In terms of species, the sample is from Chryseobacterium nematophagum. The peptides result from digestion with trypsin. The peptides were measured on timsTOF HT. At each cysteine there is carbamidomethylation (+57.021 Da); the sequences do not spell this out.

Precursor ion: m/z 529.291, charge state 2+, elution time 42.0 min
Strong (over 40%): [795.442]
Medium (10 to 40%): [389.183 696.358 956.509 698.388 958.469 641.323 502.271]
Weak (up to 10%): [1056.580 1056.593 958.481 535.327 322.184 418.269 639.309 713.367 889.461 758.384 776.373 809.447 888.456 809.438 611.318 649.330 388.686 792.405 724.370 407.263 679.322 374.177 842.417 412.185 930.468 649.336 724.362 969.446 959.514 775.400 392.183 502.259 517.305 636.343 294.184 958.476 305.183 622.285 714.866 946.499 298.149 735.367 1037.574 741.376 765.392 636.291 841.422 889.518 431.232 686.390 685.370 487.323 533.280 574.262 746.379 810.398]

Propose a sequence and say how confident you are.
VYPYQIFK
Estimated probability: 99%

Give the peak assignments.
294.184 = y2, 389.183 = int(PYQ), 407.263 = y3, 502.271 = int(PYQI), 535.327 = y4, 649.336 = int(PYQIF), 698.388 = y5, 746.379 = b6-H2O, 795.442 = y6

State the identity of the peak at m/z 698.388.
The identity of the m/z 698.388 peak is y5: the last 5 residues (YQIFK), charge 1+.

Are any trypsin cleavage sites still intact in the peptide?
No missed cleavages.

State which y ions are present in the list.
y2, y3, y4, y5 and y6.

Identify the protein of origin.
Aspartate-semialdehyde dehydrogenase (asd, A0A3M7TC53), residues 179 to 186.